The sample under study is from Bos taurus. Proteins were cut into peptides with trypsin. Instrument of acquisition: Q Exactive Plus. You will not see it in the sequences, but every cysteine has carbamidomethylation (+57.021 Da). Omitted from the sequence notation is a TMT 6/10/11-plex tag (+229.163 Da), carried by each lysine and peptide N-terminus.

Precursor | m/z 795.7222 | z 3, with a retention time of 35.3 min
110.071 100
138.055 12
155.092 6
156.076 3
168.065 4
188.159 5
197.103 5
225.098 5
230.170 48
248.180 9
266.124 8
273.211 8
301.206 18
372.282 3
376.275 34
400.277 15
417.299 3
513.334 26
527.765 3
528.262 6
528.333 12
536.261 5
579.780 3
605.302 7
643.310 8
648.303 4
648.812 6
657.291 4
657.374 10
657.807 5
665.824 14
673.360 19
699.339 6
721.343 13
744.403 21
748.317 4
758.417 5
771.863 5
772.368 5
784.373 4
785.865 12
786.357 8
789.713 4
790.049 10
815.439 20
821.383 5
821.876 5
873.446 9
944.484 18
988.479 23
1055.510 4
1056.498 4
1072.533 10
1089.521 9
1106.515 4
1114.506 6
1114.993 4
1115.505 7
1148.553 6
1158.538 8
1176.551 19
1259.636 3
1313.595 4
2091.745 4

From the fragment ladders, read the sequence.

Precursor: m/z 795.7222; charge: 3+; neutral mass: 2384.145 Da.

y ladder as read from the C-terminus, with water plus a proton (19.018) as the base:
y1 376.275: +357.257 = K(+229.16)
y2 513.334: +137.059 = H
y3 673.360: +160.026 = C(+57.02)
y4 744.403: +71.043 = A
y5 815.439: +71.036 = A
y6 944.484: +129.045 = E
y7 1072.533: +128.049 = Q
MH+ - last y ion: 1312.62 = residues not identified by this step

From the N-terminus, the b series, with one proton (1.007) as its origin:
b1 301.206: +300.199 = A with the terminal +229.16
b2 400.277: +99.071 = V
b3 528.333: +128.056 = Q
b4 657.374: +129.041 = E
b5 758.417: +101.043 = T
b6 873.446: +115.029 = D
b7 988.479: +115.033 = D
b8 1089.521: +101.042 = T
b9 1176.551: +87.030 = S
b10 1313.595: +137.044 = H

The peptide in the match is AVQETDDTSHQEAACHK, at 2384.143 Da by calculation.

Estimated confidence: secure
Peak assignments: 110.071 -> imm(H), 197.103 -> internal SH-CO, 225.098 -> internal SH, 230.170 -> cleaved tag, 266.124 -> internal HQ, 273.211 -> a1, 301.206 -> b1, 372.282 -> a2, 376.275 -> y1, 400.277 -> b2, 513.334 -> y2, 527.765 -> y7-H2O++, 528.262 -> y7-NH3++, 528.333 -> b3, 605.302 -> y8++, 648.303 -> b10-H2O++, 648.812 -> y9++, 657.374 -> b4, 673.360 -> y3, 699.339 -> y10++, 721.343 -> b11++, 744.403 -> y4, 758.417 -> b5, 785.865 -> b12++, 789.713 -> parent-H2O+++, 790.049 -> parent-NH3+++, 815.439 -> y5, 821.383 -> b13++, 873.446 -> b6, 944.484 -> y6, 988.479 -> b7, 1055.510 -> y7-NH3, 1072.533 -> y7, 1089.521 -> b8, 1148.553 -> a9, 1158.538 -> b9-H2O, 1176.551 -> b9, 1313.595 -> b10